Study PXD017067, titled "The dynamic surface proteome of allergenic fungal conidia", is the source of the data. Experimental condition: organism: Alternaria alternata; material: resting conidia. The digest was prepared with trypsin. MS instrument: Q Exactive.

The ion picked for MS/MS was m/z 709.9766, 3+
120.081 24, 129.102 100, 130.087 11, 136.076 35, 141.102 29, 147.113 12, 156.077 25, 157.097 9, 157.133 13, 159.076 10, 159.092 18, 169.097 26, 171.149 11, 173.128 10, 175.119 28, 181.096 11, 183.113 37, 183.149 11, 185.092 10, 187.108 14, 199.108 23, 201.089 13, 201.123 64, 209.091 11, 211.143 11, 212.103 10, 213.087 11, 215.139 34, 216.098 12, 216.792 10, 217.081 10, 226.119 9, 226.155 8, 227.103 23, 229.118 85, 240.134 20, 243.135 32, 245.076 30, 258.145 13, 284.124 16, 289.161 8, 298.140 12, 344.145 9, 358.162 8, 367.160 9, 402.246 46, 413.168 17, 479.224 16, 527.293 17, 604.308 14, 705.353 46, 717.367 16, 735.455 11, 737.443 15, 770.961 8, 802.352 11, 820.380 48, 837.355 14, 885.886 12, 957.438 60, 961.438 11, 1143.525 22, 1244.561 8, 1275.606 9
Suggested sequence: LDEPAEDNTWHDTSDLNR [0.99]
Modifications: none | Elemental formula: C88H130N26O36 | Calculated monoisotopic mass: 2126.9141 Da | Explained intensity: 39% | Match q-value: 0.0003 | Observed mass: 2126.908 Da
Labelled peaks:
159.092: imm. W
175.119: y1
201.123: a2
229.118: b2
289.161: y2
298.140: int EPA
358.162: b3
402.246: y3
413.168: int DEPA
479.224: y8²⁺
604.308: y5
705.353: y6
820.380: y7
837.355: y14²⁺
885.886: y15²⁺
957.438: y8
1143.525: y9
1244.561: y10